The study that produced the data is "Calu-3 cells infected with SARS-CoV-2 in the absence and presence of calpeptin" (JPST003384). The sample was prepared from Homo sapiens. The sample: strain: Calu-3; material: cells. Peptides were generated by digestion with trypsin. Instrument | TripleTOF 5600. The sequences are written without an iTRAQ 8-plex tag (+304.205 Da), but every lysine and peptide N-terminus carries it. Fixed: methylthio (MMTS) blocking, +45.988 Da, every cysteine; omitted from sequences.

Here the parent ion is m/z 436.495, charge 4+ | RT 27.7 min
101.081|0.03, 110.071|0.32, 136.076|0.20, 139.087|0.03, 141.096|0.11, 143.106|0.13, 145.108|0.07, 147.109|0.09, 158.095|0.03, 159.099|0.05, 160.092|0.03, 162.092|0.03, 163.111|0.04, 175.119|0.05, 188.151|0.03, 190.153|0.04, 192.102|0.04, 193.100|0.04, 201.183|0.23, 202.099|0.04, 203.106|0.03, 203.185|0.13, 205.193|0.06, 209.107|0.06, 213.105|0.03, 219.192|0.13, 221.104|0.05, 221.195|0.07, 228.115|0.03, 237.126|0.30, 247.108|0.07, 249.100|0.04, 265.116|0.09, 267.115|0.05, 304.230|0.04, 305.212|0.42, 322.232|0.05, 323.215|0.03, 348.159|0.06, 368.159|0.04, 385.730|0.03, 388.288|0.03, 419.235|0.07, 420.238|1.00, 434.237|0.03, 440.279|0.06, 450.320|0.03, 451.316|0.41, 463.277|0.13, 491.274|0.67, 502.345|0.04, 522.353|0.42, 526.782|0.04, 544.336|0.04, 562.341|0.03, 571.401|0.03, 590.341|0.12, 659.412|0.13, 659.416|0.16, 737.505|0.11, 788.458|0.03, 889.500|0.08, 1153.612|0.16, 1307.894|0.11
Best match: DAVTYTEHAK (very high, 99%)
PTMs: only the fixed ones
Formula: C63[13C]14H123N19[15N]2O24
Calculated mass: 1741.9460 Da
Matched intensity: 59%
Species: Homo sapiens
Order not fixed by the main ion series: none
Labelled peaks:
101.081|0.03 = unassigned, 110.071|0.32 = imm. H, 136.076|0.20 = imm. Y, 139.087|0.03 = unassigned, 141.096|0.11 = unassigned, 143.106|0.13 = unassigned, 145.108|0.07 = unassigned, 147.109|0.09 = unassigned, 158.095|0.03 = unassigned, 159.099|0.05 = unassigned, 160.092|0.03 = unassigned, 162.092|0.03 = unassigned, 163.111|0.04 = unassigned, 175.119|0.05 = unassigned, 188.151|0.03 = unassigned, 190.153|0.04 = unassigned, 192.102|0.04 = unassigned, 193.100|0.04 = unassigned, 201.183|0.23 = unassigned, 202.099|0.04 = unassigned, 203.106|0.03 = unassigned, 203.185|0.13 = unassigned, 205.193|0.06 = unassigned, 209.107|0.06 = unassigned, 213.105|0.03 = unassigned, 219.192|0.13 = unassigned, 221.104|0.05 = unassigned, 221.195|0.07 = unassigned, 228.115|0.03 = unassigned, 237.126|0.30 = unassigned, 247.108|0.07 = internal TY-H2O, 249.100|0.04 = unassigned, 265.116|0.09 = internal TY, 267.115|0.05 = unassigned, 304.230|0.04 = unassigned, 305.212|0.42 = tag ion, 322.232|0.05 = unassigned, 323.215|0.03 = unassigned, 348.159|0.06 = unassigned, 368.159|0.04 = unassigned, 385.730|0.03 = unassigned, 388.288|0.03 = unassigned, 419.235|0.07 = unassigned, 420.238|1.00 = b1, 434.237|0.03 = unassigned, 440.279|0.06 = unassigned, 450.320|0.03 = unassigned, 451.316|0.41 = y1, 463.277|0.13 = a2, 491.274|0.67 = b2, 502.345|0.04 = unassigned, 522.353|0.42 = y2, 526.782|0.04 = y6 2+, 544.336|0.04 = unassigned, 562.341|0.03 = unassigned, 571.401|0.03 = unassigned, 590.341|0.12 = b3, 659.412|0.13 = unassigned, 659.416|0.16 = y3, 737.505|0.11 = unassigned, 788.458|0.03 = y4, 889.500|0.08 = y5, 1153.612|0.16 = y7, 1307.894|0.11 = unassigned